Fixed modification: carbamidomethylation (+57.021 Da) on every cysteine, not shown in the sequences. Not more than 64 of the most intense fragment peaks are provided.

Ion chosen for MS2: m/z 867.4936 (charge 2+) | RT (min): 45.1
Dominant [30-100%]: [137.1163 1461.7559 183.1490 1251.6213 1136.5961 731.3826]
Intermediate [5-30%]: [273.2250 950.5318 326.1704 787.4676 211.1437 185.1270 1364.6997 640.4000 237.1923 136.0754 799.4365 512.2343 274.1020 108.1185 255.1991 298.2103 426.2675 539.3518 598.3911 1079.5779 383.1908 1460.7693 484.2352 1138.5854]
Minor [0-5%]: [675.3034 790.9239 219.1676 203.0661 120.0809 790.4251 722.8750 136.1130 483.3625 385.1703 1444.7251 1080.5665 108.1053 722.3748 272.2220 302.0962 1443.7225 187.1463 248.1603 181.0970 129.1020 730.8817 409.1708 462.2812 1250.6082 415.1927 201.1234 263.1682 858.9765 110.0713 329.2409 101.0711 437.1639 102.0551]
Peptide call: K[+8.0142]K[+8.0142]PLDGEYFTLQIR[+10.0083]
Confidence: 0.99
Theoretical neutral mass: 1732.9722 Da
Precursor mass error: +0.2 ppm
Bonds covered: 13 of 13
Source protein: Cellular tumor antigen p53 (TP53, P04637)
Location: 320-333
Measured neutral mass: 1732.973 Da
Peak assignments: y(1) 185.1270, y(2) 298.2103, y(3) 426.2675, y(4) 539.3518, y(5) 640.4000, y(6) 787.4676, y(7) 950.5318, y(8) 1079.5779, y(9) 1136.5961, y(10) 1251.6213, y(11) 1364.6997, y(12) 1461.7559, y(12)^2 731.3826, y(13)^2 799.4365, b(2) 273.2250, b(4) 483.3625, b(5) 598.3911, y(12)-NH3 1444.7251, y(12)-H2O^2 722.3748, y(12)-NH3^2 722.8750, y(13)-H2O^2 790.4251, y(13)-NH3^2 790.9239, precursor-NH3^2 858.9765, internal PL-CO 183.1490, internal PL 211.1437, internal DGE 302.0962, internal PLD 326.1704, internal PLDG 383.1908, internal K[+8.0142]PLD 462.2812, internal PLDGE 512.2343, imm(Q) 101.0711, imm(E) 102.0551, imm(F) 120.0809, imm(Y) 136.0754

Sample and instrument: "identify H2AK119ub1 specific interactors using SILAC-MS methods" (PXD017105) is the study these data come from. Organism: Homo sapiens. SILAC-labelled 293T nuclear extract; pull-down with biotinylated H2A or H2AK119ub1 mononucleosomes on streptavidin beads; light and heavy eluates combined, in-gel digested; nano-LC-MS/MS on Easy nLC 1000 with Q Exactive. Conditions of this sample: strain: HEK293T; material: nuclear extract pull-down; extract: mononucleosome pull-down, in-gel digest; bait: H2AK119ub1 mononucleosome and unmodified H2A mononucleosome mixed. Proteolysis: trypsin. MS/MS on Q Exactive, fragmentation by HCD.